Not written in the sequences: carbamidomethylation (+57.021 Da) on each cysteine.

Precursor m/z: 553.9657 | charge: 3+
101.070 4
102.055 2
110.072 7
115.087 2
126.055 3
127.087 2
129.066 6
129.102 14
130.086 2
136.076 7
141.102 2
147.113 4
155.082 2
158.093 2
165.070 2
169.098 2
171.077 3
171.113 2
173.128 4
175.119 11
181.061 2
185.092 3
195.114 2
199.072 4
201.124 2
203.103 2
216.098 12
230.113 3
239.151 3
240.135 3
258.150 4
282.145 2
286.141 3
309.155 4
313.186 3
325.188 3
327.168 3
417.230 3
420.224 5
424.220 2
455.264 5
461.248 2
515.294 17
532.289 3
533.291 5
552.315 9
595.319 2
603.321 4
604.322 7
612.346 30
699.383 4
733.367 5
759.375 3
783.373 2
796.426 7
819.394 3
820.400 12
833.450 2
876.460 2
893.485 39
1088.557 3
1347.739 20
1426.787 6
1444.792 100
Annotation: 175.119 (y1 +R), 515.294 (y5), 258.150 (y5 2+), 612.346 (y6 +P), 699.383 (y7 +S), 796.426 (y8 +P), 893.485 (y9 +P), 1347.739 (y13), 1444.792 (y14 +P), 216.098 (b2 +TN), 158.093 (y1-NH3), 595.319 (y6-NH3), 876.460 (y9-NH3), 1426.787 (y14-H2O), 199.072 (b2-NH3), 424.220 (b8-NH3 2+), 185.092 (internal PS), 195.114 (internal PP), 230.113 (internal TQ), 282.145 (internal PPS), 309.155 (internal NPP), 327.168 (internal PTQ), 455.264 (internal PTQK), 552.315 (internal PPTQK), 101.070 (Imm-Q)
Match: TNPPTQKPPSPPVSGR
How sure: very strong
Mods: none
Formula: C72H118N22O23
Precursor mass error: +0.8 ppm
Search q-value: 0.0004

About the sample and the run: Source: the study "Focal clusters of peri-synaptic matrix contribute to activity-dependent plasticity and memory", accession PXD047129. Taxon: Mus musculus. enzyme=trypsin. For these measurements the instrument was Q Exactive HF.